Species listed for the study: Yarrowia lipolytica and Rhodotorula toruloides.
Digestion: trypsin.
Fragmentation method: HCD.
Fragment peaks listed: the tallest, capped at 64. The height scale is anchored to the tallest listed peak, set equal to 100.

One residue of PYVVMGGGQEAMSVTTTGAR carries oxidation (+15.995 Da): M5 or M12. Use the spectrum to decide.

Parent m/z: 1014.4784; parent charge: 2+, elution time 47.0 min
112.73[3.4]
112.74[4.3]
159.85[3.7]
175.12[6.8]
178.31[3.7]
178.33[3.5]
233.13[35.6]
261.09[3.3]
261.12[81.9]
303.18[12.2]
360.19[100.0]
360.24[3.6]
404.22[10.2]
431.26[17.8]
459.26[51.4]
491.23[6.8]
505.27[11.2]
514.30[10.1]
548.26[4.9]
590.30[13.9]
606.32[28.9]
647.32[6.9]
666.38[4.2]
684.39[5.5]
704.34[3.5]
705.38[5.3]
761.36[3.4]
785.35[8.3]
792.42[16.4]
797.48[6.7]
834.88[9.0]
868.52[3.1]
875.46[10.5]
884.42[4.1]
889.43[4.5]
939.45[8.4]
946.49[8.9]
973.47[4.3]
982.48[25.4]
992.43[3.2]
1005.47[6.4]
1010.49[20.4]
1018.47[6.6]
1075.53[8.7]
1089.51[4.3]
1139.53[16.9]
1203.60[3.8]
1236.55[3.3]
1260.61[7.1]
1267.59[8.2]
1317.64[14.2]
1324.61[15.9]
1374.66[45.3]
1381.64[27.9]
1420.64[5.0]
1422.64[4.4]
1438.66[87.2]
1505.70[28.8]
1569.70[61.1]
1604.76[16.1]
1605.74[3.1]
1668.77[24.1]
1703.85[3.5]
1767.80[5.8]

Answer: M12 (PYVVMGGGQEAM(ox)SVTTTGAR). The signal assigned to y10 at 1010.49, y14 at 1381.64 and y15 at 1438.66 is compatible with M12 and not with M5.

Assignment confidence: firm, 99%
Labelled peaks: [(175.12, "y1"), (233.13, "a2"), (261.12, "b2"), (303.18, "y3"), (360.19, "b3"), (404.22, "y4"), (431.26, "a4"), (459.26, "b4"), (505.27, "y5"), (590.30, "b5"), (606.32, "y6"), (647.32, "b6"), (704.34, "b7"), (705.38, "y7"), (761.36, "b8"), (785.35, "y16^2"), (792.42, "y8"), (834.88, "y17^2"), (875.46, "y9-64"), (884.42, "y18^2"), (889.43, "b9"), (939.45, "y9"), (946.49, "y10-64"), (982.48, "parent-64^2"), (1005.47, "parent-18^2"), (1010.49, "y10"), (1018.47, "b10"), (1075.53, "y11-64"), (1089.51, "b11"), (1139.53, "y11"), (1203.60, "y12-64"), (1236.55, "b12"), (1260.61, "y13-64"), (1267.59, "y12"), (1317.64, "y14-64"), (1324.61, "y13"), (1374.66, "y15-64"), (1381.64, "y14"), (1420.64, "y15-18"), (1422.64, "b14"), (1438.66, "y15"), (1505.70, "y16-64"), (1569.70, "y16"), (1604.76, "y17-64"), (1668.77, "y17")]